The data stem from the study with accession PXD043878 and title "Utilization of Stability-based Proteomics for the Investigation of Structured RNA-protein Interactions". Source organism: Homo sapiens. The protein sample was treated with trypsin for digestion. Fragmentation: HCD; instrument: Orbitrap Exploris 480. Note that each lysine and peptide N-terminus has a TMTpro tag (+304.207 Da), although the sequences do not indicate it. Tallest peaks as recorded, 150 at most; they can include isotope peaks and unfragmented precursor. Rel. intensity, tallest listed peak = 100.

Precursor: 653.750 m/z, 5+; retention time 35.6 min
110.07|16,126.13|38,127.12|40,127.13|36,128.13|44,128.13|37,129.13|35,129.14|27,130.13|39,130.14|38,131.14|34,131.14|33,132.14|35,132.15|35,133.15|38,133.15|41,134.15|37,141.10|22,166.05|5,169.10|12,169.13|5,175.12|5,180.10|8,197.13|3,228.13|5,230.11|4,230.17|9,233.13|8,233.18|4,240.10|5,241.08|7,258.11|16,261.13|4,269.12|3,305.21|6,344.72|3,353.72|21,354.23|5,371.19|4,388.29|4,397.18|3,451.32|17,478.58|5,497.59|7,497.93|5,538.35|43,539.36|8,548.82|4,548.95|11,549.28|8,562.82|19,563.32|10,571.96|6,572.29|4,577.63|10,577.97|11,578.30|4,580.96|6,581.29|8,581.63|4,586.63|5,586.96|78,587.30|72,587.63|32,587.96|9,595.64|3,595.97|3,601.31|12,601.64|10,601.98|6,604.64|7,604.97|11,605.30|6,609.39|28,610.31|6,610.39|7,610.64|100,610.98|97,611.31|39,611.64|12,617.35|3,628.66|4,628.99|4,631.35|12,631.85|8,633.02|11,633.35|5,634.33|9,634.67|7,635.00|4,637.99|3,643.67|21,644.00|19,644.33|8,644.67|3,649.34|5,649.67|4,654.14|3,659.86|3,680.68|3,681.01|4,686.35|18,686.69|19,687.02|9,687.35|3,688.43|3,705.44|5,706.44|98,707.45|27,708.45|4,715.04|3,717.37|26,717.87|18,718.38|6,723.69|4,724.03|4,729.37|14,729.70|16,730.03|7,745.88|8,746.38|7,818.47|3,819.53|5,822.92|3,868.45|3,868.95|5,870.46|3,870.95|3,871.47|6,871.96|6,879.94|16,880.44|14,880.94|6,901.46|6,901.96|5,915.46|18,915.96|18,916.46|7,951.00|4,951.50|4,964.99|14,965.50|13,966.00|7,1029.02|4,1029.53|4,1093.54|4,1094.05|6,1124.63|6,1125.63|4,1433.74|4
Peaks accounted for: 451.32 y1; 538.35 y2; 609.39 y3; 706.44 y4; 353.72 y4^2+; 819.53 y5; 1124.63 b8; 562.82 b8^2+; 631.35 b9^2+; 659.86 b10^2+; 1433.74 b11; 717.37 b11^2+; 478.58 b11^3+; 745.88 b12^2+; 497.59 b12^3+; 822.92 b14^2+; 548.95 b14^3+; 879.94 b15^2+; 586.96 b15^3+; 915.46 b16^2+; 610.64 b16^3+; 964.99 b17^2+; 643.67 b17^3+; 1029.02 b18^2+; 686.35 b18^3+; 1093.54 b19^2+; 729.37 b19^3+; 688.43 y4-H2O; 344.72 y4-H2O^2+; 141.10 int(PA-CO); 169.10 int(PA); 228.13 int(VQ); 230.11 int(QE-CO); 233.13 int(IM(ox)-CO); 240.10 int(QE-H2O); 258.11 int(QE); 261.13 int(IM(ox)); 269.12 int(PGN); 371.19 int(QEI); 110.07 immonium H; 305.21 cleaved tag; 126.13 reporter; 127.12 reporter; 127.13 reporter; 128.13 reporter; 128.13 reporter; 129.13 reporter; 129.14 reporter; 130.13 reporter; 130.14 reporter; 131.14 reporter; 131.14 reporter; 132.14 reporter; 132.15 reporter; 133.15 reporter; 133.15 reporter; 134.15 reporter; 354.23 y4^2+ M+1; 497.93 b12^3+ M+1; 539.36 y2 M+1; 549.28 b14^3+ M+1; 563.32 b8^2+ M+1; 587.30 b15^3+ M+1; 587.63 b15^3+ M+2; 587.96 b15^3+ M+3; 610.39 y3 M+1; 610.98 b16^3+ M+1; 611.31 b16^3+ M+2; 611.64 b16^3+ M+3; 631.85 b9^2+ M+1; 644.00 b17^3+ M+1; 644.33 b17^3+ M+2; 644.67 b17^3+ M+3; 686.69 b18^3+ M+1; 687.02 b18^3+ M+2; 687.35 b18^3+ M+3; 707.45 y4 M+1; 708.45 y4 M+2; 717.87 b11^2+ M+1; 718.38 b11^2+ M+2; 729.70 b19^3+ M+1; 730.03 b19^3+ M+2; 746.38 b12^2+ M+1; 880.44 b15^2+ M+1; 880.94 b15^2+ M+2; 915.96 b16^2+ M+1; 916.46 b16^2+ M+2; 965.50 b17^2+ M+1; 966.00 b17^2+ M+2; 1029.53 b18^2+ M+1; 1094.05 b19^2+ M+1; 1125.63 b8 M+1
Peptide: GRPAPGFHHGDGPGNAVQEIM(ox)IPASK
Estimated probability: 99%
Modifications: oxidation on M21
Elemental formula: C131[13C]14H228N38[15N]4O41S
Calculated monoisotopic mass: 3263.7119 Da
Bond coverage: 16 of 25
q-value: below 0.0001
From protein: Far upstream element-binding protein 1 (FUBP1, Q96AE4)
Position in protein: 171-196
Protein's organism: Homo sapiens
Precursor neutral mass: 3263.714 Da